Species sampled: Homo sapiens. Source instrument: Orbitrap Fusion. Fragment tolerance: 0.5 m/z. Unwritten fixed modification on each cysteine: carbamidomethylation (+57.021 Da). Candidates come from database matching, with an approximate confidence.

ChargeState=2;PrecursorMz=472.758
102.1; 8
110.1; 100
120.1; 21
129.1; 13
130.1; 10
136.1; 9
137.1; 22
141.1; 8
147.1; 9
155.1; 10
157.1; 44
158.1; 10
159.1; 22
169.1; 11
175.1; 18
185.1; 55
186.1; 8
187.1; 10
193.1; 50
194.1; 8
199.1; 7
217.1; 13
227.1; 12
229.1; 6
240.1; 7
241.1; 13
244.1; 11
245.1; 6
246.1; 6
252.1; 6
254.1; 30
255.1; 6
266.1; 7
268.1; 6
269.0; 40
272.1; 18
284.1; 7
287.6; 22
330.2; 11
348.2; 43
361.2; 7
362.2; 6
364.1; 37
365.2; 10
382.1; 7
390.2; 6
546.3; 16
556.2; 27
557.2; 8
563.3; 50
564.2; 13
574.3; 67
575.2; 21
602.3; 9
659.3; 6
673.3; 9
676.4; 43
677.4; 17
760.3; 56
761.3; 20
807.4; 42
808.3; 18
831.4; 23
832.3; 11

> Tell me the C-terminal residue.
R (arginine).

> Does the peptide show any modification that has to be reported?
Yes, modified as follows: a heavy SILAC label on R8.

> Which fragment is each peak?
348.2 = y2, 574.3 = y4, 287.6 = y4 2+, 673.3 = y5, 760.3 = y6, 831.4 = y7, 272.1 = b3, 330.2 = y2-H2O, 556.2 = y4-H2O, 254.1 = b3-H2O, 157.1 = a2, 244.1 = a3, 185.1 = y1 or b2, 136.1 = immonium Y, 575.2 = y4 M+1, 761.3 = y6 M+1, 832.3 = y7 M+1

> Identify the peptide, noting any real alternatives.
* LASVPEYR(+10) (prob. 99%)